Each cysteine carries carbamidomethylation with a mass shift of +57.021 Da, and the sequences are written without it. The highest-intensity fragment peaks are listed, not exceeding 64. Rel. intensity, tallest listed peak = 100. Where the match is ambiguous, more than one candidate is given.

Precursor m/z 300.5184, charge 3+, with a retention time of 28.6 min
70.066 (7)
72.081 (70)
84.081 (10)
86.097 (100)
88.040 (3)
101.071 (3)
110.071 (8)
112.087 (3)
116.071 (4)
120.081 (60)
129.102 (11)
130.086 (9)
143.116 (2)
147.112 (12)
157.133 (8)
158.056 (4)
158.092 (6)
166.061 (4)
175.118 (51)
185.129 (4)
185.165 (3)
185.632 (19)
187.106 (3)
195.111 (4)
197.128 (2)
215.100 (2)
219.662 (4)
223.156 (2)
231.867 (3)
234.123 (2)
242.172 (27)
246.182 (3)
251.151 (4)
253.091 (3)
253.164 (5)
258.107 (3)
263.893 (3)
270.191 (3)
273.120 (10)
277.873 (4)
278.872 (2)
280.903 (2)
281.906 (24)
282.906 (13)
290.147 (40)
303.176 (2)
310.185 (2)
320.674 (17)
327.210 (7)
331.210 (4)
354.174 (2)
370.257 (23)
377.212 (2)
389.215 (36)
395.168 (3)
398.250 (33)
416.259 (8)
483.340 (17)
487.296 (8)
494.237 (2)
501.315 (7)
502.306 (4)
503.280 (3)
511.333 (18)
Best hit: LRGALVDR
Probability: 99%
Other contenders: none in contention
Calculated mass: 898.5348 Da | Share of listed intensity explained: 59% | Cleavages seen: 6 of 7 | Neutral mass: 898.533 Da | Stretches of unproven order: L1-R2
Peak labels:
86.097	imm. L/I
72.081	imm. V
175.118	y1
290.147	y2
389.215	y3
398.250	b4
370.257	a4
511.333	b5
483.340	a5
273.120	y2-NH3
157.133	internal-AL-CO
327.210	b3
158.092	y1-NH3
253.164	b2-NH3
195.111	y3++
185.129	internal-AL
502.306	y4
270.191	b2
187.106	internal-VD-CO
112.087	imm. R-NH3
88.040	imm. D
310.185	b3-NH3
215.100	internal-VD

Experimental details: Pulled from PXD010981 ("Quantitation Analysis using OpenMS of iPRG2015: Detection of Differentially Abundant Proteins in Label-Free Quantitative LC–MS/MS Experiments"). The material is from Saccharomyces cerevisiae. Yeast tryptic digest (200 ng) spiked with six protein digests; reduced, iodoacetamide-alkylated, trypsin digested; 110 min C18 nanoLC gradient on Easy-nLC 1000; Q Exactive DDA top-10 HCD, profile mode. Sample details: strain: S288c (ATCC 204508); material: tryptic digest of whole cells with spiked-in protein digests; spike-in mixture: sample 1. The proteins underwent trypsin digestion. Acquired on Q Exactive with HCD.